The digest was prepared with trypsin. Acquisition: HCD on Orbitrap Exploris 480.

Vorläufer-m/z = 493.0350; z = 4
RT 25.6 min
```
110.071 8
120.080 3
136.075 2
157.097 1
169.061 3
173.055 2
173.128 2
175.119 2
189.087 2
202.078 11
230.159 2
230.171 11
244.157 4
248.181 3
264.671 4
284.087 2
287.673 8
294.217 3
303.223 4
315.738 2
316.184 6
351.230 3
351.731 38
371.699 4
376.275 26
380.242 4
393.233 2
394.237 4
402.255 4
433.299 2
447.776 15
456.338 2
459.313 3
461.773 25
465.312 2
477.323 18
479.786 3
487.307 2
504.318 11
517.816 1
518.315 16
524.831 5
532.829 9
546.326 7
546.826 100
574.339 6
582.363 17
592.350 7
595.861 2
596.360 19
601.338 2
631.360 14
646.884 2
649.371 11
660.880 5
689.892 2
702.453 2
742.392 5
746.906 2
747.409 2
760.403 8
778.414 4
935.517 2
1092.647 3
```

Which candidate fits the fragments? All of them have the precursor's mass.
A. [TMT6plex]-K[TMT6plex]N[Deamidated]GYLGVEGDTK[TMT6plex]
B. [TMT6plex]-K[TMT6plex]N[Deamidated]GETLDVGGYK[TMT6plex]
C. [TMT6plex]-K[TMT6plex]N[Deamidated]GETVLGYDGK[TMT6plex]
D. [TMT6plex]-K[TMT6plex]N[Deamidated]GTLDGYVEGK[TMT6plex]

A

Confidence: 99%
Peaks accounted for:
imm(Y)	136.075
int(GV)	157.097
int(N[Deamidated]G)	173.055
y2-H2O^2+	230.159
tag ion	230.171
y3-H2O^2+	287.673
b1^2+	294.217
y4-H2O^2+	316.184
b2^2+	351.731
y1	376.275
b3^2+	380.242
y2-H2O	459.313
b4^2+	461.773
y2	477.323
b5^2+	518.315
b6^2+	546.826
y3-H2O	574.339
y3	592.350
b7^2+	596.360
y4-H2O	631.360
y4	649.371
b8^2+	660.880
b2	702.453
b10^2+	746.906
b10^2+ isotope	747.409
y5-H2O	760.403
y5	778.414
b6	1092.647